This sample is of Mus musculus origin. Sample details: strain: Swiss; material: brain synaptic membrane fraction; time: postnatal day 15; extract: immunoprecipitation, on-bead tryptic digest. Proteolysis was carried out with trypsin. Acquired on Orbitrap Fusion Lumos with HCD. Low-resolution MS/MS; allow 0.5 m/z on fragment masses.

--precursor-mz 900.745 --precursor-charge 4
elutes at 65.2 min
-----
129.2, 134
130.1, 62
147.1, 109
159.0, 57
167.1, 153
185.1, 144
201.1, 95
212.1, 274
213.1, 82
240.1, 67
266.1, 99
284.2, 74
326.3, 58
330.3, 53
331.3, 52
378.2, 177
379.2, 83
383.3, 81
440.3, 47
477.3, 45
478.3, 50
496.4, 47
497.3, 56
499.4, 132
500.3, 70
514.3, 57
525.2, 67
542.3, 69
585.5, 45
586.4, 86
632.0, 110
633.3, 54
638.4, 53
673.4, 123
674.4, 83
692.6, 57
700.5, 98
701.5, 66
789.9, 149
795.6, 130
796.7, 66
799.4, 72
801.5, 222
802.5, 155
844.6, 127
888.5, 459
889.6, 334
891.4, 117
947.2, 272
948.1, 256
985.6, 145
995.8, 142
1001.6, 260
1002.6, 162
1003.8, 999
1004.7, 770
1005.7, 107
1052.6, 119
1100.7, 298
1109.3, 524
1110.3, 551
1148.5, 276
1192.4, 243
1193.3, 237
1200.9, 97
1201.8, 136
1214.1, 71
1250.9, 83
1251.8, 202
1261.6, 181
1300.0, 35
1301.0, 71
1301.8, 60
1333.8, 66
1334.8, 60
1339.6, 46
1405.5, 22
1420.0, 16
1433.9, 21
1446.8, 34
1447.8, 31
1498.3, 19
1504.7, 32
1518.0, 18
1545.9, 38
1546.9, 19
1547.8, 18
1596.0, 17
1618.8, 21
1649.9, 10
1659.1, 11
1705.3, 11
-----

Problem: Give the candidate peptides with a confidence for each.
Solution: SSEQKLPLQRLPSQGNELPNPSVVLSTNSPAALK (99%)

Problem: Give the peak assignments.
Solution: 129.2 (y1-H2O) | 147.1 (y1) | 499.4 (y5) | 542.3 (b5-H2O) | 586.4 (y6) | 632.0 (b17 3+ or b11-H2O 2+) | 673.4 (b6) | 692.6 (y14 2+) | 700.5 (y7) | 801.5 (y8) | 888.5 (y9) | 889.6 (y9 isotope) | 947.2 (b17 2+) | 995.8 (y20-H2O 2+) | 1001.6 (y10) | 1002.6 (y10 isotope) | 1003.8 (b18 2+) | 1100.7 (y11) | 1109.3 (b20 2+) | 1192.4 (b22-H2O 2+) | 1250.9 (b23 2+) | 1446.8 (b13-H2O) | 1649.9 (b15)